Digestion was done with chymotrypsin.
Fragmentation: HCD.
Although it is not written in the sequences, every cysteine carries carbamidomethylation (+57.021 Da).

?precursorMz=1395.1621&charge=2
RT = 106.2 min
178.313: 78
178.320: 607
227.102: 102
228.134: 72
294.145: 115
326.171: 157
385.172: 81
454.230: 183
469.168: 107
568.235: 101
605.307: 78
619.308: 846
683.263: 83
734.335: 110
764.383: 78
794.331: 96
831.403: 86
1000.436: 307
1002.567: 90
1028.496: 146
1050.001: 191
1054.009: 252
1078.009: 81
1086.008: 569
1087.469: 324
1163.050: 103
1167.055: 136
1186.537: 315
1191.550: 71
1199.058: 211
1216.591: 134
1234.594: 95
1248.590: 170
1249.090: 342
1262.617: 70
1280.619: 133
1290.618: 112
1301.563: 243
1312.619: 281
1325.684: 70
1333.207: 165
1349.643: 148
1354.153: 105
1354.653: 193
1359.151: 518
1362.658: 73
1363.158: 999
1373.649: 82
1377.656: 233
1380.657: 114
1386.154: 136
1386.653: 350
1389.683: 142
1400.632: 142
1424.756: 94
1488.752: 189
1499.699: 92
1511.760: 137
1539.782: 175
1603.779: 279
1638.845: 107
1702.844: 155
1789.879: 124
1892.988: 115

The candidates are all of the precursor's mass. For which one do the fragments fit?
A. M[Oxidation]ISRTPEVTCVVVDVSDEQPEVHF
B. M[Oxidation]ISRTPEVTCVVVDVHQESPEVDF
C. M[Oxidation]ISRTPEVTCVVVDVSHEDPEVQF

Option C: M[Oxidation]ISRTPEVTCVVVDVSHEDPEVQF. Ion matches (b and y): 16 for A, 14 for B and 23 for C.

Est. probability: 0.99
Marked peaks:
  227.102 PE internal
  228.134 VQ internal
  294.145 y(2)
  326.171 PEV internal
  454.230 PEVQ internal
  469.168 SHED internal
  605.307 b(5)
  619.308 y(5)
  734.335 y(6)
  831.403 b(7)
  1000.436 y(8)
  1028.496 b(18)++
  1086.008 b(19)++
  1087.469 y(9)
  1186.537 y(10)
  1191.550 b(10)
  1199.058 b(21)++
  1248.590 b(22)++
  1249.090 b(22)++ isotope
  1262.617 a(11)
  1290.618 b(11)
  1301.563 y(11)
  1312.619 b(23)++
  1325.684 b(12)-CH4SO
  1363.158 p-CH4SO++
  1386.154 p-H2O++
  1386.653 p-NH3++
  1389.683 b(12)
  1400.632 y(12)
  1424.756 b(13)-CH4SO
  1488.752 b(13)
  1499.699 y(13)
  1539.782 b(14)-CH4SO
  1603.779 b(14)
  1638.845 b(15)-CH4SO
  1702.844 b(15)
  1789.879 b(16)